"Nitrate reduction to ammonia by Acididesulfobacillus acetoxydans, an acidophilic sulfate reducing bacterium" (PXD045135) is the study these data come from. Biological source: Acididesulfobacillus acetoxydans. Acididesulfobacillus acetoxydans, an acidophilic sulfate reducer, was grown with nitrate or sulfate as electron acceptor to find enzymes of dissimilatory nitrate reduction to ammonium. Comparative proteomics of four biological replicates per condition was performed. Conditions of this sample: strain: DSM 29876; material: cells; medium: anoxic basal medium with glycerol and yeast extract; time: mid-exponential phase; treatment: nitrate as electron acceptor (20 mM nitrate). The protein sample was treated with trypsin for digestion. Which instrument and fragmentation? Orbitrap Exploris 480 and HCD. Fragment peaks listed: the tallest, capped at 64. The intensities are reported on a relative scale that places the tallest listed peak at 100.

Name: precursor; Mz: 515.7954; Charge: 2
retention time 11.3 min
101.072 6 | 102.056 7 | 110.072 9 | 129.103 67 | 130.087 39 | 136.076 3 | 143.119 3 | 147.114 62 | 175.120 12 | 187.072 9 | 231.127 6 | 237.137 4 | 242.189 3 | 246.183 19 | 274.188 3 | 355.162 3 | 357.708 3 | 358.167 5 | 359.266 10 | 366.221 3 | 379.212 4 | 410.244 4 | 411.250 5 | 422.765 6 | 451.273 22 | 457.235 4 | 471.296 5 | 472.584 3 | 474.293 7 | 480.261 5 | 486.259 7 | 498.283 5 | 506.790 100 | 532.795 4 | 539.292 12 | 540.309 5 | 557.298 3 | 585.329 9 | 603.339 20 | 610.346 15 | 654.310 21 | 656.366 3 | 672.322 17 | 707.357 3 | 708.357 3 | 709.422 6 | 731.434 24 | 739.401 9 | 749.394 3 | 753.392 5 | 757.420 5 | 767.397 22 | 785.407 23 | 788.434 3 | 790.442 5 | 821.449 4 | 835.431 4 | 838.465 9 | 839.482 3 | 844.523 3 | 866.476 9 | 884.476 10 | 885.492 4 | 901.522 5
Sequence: EGLKEDIVK, high, 99%
Molecular formula: C45H79N11O16; Calculated mass: 1029.5706 Da; Precursor error: +5.4 ppm; Explained intensity: 73%; Bond coverage: 8 of 8; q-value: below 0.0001; Organism: Acididesulfobacillus acetoxydans; Observed mass: 1029.576 Da; Order not fixed by the main ion series: none
Peak identities: {"y1": 147.114, "y2": 246.183, "y3": 359.266, "y4": 474.293, "y5": 603.339, "y6": 731.434, "y6²⁺": 366.221, "y7": 844.523, "y7²⁺": 422.765, "y8²⁺": 451.273, "b2": 187.072, "b5": 557.298, "b6": 672.322, "b7": 785.407, "b8": 884.476, "y1-H2O": 129.103, "y1-NH3": 130.087, "y5-H2O": 585.329, "y6-NH3²⁺": 357.708, "b4-H2O": 410.244, "b6-H2O": 654.310, "b7-H2O": 767.397, "a1": 102.056, "precursor-H2O²⁺": 506.790, "int(LK)": 242.189, "int(EDIV)": 457.235, "int(LKED)": 486.259}